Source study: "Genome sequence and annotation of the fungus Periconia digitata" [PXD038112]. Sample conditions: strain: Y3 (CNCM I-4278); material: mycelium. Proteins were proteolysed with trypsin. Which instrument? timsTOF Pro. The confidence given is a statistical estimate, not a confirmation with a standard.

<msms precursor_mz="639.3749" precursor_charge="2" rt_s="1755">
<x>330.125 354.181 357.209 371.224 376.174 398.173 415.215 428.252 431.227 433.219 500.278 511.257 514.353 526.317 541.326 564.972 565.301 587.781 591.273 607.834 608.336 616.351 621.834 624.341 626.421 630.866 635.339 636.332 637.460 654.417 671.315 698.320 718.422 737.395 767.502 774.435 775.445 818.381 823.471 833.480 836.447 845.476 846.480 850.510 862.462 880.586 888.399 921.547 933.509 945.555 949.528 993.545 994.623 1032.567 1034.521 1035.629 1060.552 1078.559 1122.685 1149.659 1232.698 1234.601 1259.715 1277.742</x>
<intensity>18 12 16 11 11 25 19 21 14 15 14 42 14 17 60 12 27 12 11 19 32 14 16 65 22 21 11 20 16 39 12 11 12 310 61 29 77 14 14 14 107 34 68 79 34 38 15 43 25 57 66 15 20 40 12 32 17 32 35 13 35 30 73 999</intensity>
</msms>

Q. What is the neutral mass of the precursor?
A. Using (m/z − 1.00728) × 2, the mass is 1276.735 Da.

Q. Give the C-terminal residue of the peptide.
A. Histidine, i.e. H.

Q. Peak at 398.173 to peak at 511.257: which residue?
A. Difference 113.084, in line with leucine or isoleucine (L/I) (residue mass 113.084).

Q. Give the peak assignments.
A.
- 357.209: b3
- 398.173: y3
- 428.252: b4
- 511.257: y4
- 541.326: b5
- 624.341: y5
- 626.421: a6
- 630.866: precursor-NH3++
- 654.417: b6
- 767.502: b7
- 833.480: y7-NH3
- 850.510: y7
- 880.586: b8
- 921.547: y8
- 994.623: b9
- 1122.685: b10
- 1149.659: y10

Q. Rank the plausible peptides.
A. KDIAILLINQH
Assignment confidence: secure, 99%

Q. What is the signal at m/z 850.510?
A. That's y7 at m/z 850.510, in other words the last 7 residues (ILLINQH), charge 1+.

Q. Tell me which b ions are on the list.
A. b3, b4, b5, b6, b7, b8, b9 and b10.

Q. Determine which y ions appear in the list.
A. y3, y4, y5, y7, y8 and y10.

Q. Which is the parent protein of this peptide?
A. V-type proton ATPase subunit F (PDIGIT_LOCUS10569, A0A9W4UMN4), residues 68 to 78.